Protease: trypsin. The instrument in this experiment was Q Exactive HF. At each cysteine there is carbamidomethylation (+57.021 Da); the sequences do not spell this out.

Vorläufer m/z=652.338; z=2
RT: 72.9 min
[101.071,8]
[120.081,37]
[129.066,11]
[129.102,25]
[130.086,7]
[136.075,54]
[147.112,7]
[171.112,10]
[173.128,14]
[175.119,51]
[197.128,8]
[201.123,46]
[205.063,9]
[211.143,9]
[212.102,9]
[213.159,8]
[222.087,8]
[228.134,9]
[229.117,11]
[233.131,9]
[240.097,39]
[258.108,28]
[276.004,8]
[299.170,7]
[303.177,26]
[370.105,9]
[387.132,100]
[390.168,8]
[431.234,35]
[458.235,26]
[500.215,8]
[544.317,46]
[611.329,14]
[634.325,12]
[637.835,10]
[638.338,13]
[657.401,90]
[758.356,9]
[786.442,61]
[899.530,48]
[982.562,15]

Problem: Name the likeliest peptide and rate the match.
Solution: EQM(ox)LELLQQR, probability 0.99

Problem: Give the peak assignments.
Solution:
mz,ion
101.071,imm. Q
175.119,y1
240.097,b2-H2O
258.108,b2
303.177,y2
387.132,b3-H2O
390.168,internal M(ox)LE
431.234,y3
500.215,b4-H2O
544.317,y4
657.401,y5
786.442,y6
899.530,y7
982.562,y8-CH4SO

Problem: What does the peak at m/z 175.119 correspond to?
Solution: Peak m/z 175.119 -> y1: the last residue (R), charge 1+.